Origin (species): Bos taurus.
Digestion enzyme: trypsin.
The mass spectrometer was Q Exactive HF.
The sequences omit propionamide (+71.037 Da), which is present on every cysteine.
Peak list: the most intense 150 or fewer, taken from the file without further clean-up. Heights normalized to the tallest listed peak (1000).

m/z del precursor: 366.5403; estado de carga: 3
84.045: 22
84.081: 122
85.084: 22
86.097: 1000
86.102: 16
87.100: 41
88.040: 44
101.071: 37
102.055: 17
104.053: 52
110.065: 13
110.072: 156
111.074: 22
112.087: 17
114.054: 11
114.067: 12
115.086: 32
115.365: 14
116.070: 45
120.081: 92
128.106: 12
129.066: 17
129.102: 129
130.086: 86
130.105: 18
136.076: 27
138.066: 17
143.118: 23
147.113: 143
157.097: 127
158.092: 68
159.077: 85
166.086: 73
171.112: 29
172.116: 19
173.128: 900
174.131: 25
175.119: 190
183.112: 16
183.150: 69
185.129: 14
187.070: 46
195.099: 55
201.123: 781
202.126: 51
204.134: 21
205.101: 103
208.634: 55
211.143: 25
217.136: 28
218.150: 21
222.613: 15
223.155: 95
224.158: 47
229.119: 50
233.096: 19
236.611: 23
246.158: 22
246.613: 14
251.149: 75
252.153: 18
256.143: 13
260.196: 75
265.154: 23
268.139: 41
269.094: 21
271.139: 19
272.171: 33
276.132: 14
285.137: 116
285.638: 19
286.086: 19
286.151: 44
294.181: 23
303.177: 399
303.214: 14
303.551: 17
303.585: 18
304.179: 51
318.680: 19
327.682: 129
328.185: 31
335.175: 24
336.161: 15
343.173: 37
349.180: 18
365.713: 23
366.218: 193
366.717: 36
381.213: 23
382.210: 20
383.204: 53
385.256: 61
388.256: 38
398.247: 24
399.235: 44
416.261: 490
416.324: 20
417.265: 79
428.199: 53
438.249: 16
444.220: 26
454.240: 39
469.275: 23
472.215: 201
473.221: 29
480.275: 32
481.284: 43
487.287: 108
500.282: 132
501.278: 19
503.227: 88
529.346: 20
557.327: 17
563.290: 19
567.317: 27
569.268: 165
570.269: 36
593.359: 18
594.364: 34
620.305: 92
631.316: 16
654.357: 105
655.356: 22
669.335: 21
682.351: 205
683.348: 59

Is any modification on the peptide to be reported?
Modifications to report: none.

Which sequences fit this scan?
DAREPIIGAR (0.99)

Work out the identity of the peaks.
86.10 (imm. L/I), 416.26 (y4+), 303.18 (y3+), 682.35 (b6+), 472.22 (b4+), 175.12 (y1+), 569.27 (b5+), 285.14 (b5++), 654.36 (a6+), 159.08 (a2+), 417.27 (y4+ isotope), 158.09 (y1-NH3+), 208.63 (y4++), 383.20 (int REP), 187.07 (b2+), 399.24 (y4-NH3+), 88.04 (a1+), 286.15 (y3-NH3+), 87.10 (imm. L/I isotope), 454.24 (int AREP), 343.17 (b3+), 570.27 (b5+ isotope), 473.22 (b4+ isotope), 444.22 (a4+), 236.61 (b4++), 246.16 (y2+), 655.36 (a6+ isotope), 84.05 (imm. E-H2O), 529.35 (y5+), 285.64 (b5++ isotope), 112.09 (imm. R-NH3), 102.06 (imm. E), 276.13 (b5-H2O++)

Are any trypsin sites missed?
Cleavage was missed after R3, for a total of 1.

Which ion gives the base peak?
m/z 86.097 is imm. L/I: the immonium ion of leucine or isoleucine.

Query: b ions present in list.
b2, b3, b4, b5 and b6.